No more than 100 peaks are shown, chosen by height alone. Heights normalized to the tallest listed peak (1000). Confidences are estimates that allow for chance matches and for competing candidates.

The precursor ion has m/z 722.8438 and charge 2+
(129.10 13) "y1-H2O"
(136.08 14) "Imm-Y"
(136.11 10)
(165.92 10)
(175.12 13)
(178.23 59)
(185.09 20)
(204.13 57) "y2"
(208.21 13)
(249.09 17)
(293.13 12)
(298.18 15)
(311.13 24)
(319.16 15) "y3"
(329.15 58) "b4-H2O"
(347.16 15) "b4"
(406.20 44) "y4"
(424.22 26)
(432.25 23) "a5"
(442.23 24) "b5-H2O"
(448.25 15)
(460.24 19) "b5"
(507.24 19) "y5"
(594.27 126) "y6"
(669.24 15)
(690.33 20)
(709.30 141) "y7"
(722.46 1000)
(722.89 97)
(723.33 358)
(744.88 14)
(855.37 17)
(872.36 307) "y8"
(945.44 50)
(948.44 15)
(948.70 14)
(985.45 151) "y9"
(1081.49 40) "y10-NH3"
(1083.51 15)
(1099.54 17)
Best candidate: GSTTLIYN(+0.98)STSDGK
ID confidence: 99%
Chemical formula: C60H97N15O26 | Calculated monoisotopic mass: 1443.6729 Da | Matched intensity: 36% | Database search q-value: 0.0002 | Protein match: LIM and SH3 domain protein Lasp (LOC113500321, A0A7E5W8R7) | Position in protein: 313-326 | Organism: Trichoplusia ni | Order taken from the database: G1-T4, G13-K14

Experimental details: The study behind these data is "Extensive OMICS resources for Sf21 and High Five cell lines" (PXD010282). Organisms in this study: Spodoptera frugiperda and Trichoplusia ni. Sample conditions: strain: High Five; material: cells; extract: tryptic peptides, high pH reversed-phase prefractionated; method: MaxQuant Andromeda peak list, HCD FTMS. Digest: trypsin. Fragments with a clear isotope pattern were recalculated as singly charged ions.